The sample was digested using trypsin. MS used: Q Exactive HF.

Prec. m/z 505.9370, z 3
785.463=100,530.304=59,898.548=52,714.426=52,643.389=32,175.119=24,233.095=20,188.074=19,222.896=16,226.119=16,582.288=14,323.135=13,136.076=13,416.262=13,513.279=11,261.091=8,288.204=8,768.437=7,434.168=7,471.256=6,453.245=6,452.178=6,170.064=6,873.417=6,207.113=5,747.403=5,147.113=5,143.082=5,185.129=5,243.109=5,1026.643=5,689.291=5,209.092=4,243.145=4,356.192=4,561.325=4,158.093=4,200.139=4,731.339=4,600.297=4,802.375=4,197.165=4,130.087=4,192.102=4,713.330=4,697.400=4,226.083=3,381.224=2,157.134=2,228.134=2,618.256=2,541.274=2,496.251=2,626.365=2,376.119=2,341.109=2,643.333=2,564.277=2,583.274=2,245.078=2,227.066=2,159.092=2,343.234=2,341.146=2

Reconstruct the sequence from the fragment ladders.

The precursor, m/z 505.9370 with charge state 3+, has neutral mass 1514.789 Da.

For the y series, read from the C-terminus and start from water plus a proton (19.018):
y1 175.119: +156.101 = R
y2 288.204: +113.085 = L/I
y3 416.262: +128.058 = Q
y4 530.304: +114.042 = N
y5 643.389: +113.085 = L/I
y6 714.426: +71.037 = A
y7 785.463: +71.037 = A
y8 898.548: +113.085 = L/I
y9 1026.643: +128.095 = K
Remaining mass between the last y ion and MH+: 489.15 = an unresolved gap

b ladder, starting at 1.007 for a proton, read from the N-terminus:
b2 261.091: +260.084 = a gap (could be E + M, in either order)
b3 376.119: +115.028 = D
b5 618.256: +242.137 = a gap (could be E + L/I, or K + N, in either order)
b6 731.339: +113.083 = L/I
b7 802.375: +71.036 = A
b8 873.417: +71.042 = A

The complement of y 1026.643 lies 114.04 from b 376.119: N

Result: {260.084}DNKLAALNQLR, incomplete where a mass is shown. Leu and Ile weigh the same, so both are written L.

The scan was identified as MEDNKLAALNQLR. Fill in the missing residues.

Gap 260.084 -> ME (260.083)
Peptide mass: 1514.788 Da (calculated).

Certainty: 0.99
Fragment matches: y7 785.463 | y4 530.304 | y8 898.548 | y6 714.426 | y5 643.389 | y1 175.119 | a2 233.095 | y3 416.262 | y4-NH3 513.279 | b2 261.091 | y2 288.204 | y7-NH3 768.437 | internal DNKL 471.256 | b8 873.417 | internal AA 143.082 | internal LA 185.129 | internal NQ 243.109 | y9 1026.643 | internal NK 243.145 | internal LNQ 356.192 | y1-NH3 158.093 | internal LN-CO 200.139 | b6 731.339 | b7 802.375 | b6-H2O 713.330 | y6-NH3 697.400 | internal LA-CO 157.134 | internal LN 228.134 | b5 618.256 | y5-NH3 626.365 | b3 376.119 | internal ED 245.078 | internal ED-H2O 227.066